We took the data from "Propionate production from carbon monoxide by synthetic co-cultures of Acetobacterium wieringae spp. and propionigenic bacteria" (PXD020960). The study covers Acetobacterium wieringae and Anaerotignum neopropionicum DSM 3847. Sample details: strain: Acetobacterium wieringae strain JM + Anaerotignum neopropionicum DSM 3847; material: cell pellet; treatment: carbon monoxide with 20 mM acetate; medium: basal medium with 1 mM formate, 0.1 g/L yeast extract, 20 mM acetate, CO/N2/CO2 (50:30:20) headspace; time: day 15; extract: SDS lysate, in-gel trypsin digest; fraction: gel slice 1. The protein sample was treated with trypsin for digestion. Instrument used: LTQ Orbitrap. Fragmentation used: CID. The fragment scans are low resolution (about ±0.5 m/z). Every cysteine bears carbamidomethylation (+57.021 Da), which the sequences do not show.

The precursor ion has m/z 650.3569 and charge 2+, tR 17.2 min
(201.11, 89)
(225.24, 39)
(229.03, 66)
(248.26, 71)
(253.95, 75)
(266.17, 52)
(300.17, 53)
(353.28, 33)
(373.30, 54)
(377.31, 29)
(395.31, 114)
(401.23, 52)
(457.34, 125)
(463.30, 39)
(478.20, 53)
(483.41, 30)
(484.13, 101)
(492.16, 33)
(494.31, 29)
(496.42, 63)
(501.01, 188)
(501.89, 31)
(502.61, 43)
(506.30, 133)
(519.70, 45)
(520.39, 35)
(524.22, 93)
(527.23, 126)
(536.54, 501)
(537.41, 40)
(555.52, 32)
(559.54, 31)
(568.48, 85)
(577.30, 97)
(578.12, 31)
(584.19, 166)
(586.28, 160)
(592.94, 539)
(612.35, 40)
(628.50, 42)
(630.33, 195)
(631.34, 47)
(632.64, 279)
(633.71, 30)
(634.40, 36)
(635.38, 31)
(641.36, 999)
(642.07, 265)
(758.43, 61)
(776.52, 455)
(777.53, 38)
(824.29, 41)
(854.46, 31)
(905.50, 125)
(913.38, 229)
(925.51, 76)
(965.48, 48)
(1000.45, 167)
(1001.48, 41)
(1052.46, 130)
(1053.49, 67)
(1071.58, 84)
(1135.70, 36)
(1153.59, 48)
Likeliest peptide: DIASHKPGVFTK (99%)
Modifications: none; Elemental formula: C59H94N16O17; Bond coverage: 9 of 11; Source protein: Acetate CoA-transferase YdiF (ydiF, A0A136WE04); Protein's organism: Anaerotignum neopropionicum; Precursor neutral mass: 1298.699 Da
Ion assignments:
prec-H2O^2 641.36
y(11)^2 592.94
y(10)^2 536.54
y(7) 776.52
y(8) 913.38
y(6)-H2O 630.33
y(9)^2 501.01
y(9) 1000.45
b(5)-H2O 506.30
b(10) 1052.46
y(10)-H2O^2 or b(10)^2 527.23
y(8)^2 457.34
b(9) 905.50
y(3) 395.31
b(11)^2 577.30
b(5) 524.22
a(2) 201.11
y(10) 1071.58
y(2) 248.26
b(2) 229.03
y(7)-H2O 758.43
b(3) 300.17
b(11) 1153.59
y(9) 13C 1001.48
y(7) 13C 777.53
b(6)-H2O 634.40
b(11)-H2O 1135.70
y(4) 494.31
y(3)-H2O 377.31